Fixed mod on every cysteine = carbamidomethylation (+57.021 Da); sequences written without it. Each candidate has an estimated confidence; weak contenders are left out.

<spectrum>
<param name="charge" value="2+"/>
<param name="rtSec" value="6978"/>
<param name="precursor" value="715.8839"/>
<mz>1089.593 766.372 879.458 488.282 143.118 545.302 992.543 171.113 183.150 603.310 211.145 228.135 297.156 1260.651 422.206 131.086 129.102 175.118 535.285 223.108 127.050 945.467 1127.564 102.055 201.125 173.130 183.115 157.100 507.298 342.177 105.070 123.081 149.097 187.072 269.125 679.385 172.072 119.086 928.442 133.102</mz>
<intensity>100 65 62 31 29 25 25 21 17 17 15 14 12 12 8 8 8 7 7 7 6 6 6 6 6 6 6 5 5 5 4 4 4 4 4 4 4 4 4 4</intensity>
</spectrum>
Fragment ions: 175.118 = y1, 603.310 = y5, 766.372 = y6, 879.458 = y7, 992.543 = y8, 1089.593 = y9, 545.302 = y9(2+), 1260.651 = y11, 171.113 = b2, 228.135 = b3, 342.177 = b4, 422.206 = b5-NH3, 535.285 = b6-NH3, 143.118 = a2, 172.072 = internal GN, 183.150 = internal PL-CO, 187.072 = internal D(me)G, 211.145 = internal PL, 269.125 = internal GNP
Candidate sequences: {"GLGNPLLYD(me)GVE(me)R": 0.70, "GLGNPLLYDGVE(me)R(me)": 0.20}
The site of the modification is ambiguous.
From protein: Cytochrome b-c1 complex subunit 2, mitochondrial (QCR2, P07257); Residues: 154-166; Organism: Saccharomyces cerevisiae

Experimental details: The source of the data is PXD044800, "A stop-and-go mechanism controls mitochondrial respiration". Sampled organism(s): Saccharomyces cerevisiae. The sample: material: mitochondria. Digestion protease: trypsin. MS instrument: Orbitrap Exploris 480.